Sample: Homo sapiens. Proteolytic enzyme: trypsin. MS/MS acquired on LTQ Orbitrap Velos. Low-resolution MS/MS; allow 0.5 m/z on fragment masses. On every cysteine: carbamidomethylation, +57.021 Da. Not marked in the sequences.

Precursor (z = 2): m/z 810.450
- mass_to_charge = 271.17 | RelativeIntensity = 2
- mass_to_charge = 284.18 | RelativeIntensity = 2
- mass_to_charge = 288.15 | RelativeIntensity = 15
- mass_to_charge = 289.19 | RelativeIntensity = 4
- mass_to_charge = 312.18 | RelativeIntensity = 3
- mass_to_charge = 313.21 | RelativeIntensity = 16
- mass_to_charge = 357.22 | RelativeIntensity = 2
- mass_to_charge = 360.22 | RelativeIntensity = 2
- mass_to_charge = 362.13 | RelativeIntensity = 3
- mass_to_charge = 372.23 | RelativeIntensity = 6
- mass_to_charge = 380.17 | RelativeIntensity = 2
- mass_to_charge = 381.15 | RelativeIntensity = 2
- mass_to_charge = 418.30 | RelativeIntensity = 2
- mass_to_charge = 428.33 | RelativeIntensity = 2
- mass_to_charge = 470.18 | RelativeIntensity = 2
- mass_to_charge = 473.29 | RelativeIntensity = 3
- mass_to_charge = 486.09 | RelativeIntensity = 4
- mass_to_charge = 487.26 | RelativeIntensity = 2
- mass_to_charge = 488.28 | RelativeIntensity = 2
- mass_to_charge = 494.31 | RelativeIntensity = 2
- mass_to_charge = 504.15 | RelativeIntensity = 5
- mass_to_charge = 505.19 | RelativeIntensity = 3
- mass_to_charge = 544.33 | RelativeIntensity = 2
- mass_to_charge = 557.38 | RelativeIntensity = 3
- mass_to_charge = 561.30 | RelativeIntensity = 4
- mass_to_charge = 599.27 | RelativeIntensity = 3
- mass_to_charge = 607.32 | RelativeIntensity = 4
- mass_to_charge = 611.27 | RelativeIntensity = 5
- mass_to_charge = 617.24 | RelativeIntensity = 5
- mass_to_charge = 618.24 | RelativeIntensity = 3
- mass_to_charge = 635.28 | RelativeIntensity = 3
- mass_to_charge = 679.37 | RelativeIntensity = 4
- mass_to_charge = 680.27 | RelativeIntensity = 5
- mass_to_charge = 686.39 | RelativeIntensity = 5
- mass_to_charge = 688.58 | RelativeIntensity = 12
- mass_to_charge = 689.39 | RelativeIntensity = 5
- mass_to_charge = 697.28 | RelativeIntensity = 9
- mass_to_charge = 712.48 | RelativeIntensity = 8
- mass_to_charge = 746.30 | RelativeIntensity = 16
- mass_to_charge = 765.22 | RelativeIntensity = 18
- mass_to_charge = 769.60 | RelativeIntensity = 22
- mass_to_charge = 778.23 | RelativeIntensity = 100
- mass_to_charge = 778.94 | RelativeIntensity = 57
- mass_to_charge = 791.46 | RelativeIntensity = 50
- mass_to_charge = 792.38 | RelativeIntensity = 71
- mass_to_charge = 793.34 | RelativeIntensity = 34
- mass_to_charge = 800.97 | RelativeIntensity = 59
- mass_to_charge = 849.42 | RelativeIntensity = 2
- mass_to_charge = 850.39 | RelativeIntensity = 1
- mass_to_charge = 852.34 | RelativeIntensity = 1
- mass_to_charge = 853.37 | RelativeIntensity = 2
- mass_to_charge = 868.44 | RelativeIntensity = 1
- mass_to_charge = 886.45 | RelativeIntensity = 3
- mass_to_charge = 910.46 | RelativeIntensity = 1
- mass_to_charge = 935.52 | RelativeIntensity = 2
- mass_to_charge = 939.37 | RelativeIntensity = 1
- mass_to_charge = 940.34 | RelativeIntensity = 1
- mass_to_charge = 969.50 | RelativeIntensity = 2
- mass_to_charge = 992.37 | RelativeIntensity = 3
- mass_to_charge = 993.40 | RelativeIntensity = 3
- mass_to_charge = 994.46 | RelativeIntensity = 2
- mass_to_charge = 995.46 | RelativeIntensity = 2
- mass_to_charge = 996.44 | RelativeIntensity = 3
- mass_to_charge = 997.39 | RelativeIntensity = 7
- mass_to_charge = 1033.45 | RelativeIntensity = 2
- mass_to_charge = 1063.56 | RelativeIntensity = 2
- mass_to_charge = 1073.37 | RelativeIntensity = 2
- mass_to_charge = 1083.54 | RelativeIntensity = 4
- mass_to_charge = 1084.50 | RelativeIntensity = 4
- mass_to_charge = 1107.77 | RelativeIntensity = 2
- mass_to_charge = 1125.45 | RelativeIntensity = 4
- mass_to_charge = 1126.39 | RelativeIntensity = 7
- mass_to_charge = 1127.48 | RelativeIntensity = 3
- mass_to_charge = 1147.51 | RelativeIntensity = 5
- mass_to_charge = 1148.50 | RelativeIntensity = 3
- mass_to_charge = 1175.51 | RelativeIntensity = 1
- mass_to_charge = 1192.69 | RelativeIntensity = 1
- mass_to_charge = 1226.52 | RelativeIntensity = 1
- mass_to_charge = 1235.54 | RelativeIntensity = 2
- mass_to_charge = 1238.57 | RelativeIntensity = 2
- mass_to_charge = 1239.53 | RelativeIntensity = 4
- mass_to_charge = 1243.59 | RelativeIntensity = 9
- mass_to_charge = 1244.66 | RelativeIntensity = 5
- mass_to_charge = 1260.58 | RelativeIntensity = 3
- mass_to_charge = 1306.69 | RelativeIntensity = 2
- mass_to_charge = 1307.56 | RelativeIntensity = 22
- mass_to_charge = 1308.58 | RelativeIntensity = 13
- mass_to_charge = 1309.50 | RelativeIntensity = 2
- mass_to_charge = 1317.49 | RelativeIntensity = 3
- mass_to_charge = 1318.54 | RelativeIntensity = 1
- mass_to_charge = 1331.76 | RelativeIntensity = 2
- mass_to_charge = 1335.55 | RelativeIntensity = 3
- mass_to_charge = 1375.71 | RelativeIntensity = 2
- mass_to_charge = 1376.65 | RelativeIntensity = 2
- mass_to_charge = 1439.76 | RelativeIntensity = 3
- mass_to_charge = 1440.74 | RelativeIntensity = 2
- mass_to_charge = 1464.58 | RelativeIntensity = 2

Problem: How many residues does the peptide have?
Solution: 14 residues in total.

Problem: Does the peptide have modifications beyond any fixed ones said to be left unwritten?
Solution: Yes, it has a SILAC label on K1, oxidation on M7, a SILAC label on K13 and a heavy SILAC label on R14.

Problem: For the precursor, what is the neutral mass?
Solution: It is 1618.885 Da, since (m/z − 1.00728) × 2 gives that value.

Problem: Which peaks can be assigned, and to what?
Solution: y2+ +K(+4)R(+6) (313.21); y4+ +ED (557.38); y5+ +E (686.39); y7+ +VT (886.45); y8+ +M(ox) (1033.45); y9+ +N (1147.51); y10+ +I (1260.58); y11+ +A (1331.76); b5+ (473.29); b10+ (1063.56); b12+ +ED (1307.56); b13+ +K(+4) (1439.76); y10-NH3+ (1243.59); precursor-H2O++ (800.97); y9+ 13C (1148.50); y10-NH3+ 13C (1244.66); b12+ 13C (1308.58); b13+ 13C (1440.74)

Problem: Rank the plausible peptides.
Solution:
1. K(+4)GVAINM(ox)VTEEDK(+4)R(+6) (near certain, 99%)

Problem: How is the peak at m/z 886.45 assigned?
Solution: m/z: 886.45 | Ion: y7+ | Description: the last 7 residues (VTEEDKR), charge 1+

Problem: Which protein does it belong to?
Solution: Eukaryotic initiation factor 4A-I (EIF4A1, P60842), residues 369 to 382.

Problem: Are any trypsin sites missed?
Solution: None were missed.

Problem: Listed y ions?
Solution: y2, y4, y5, y7, y8, y9, y10 and y11.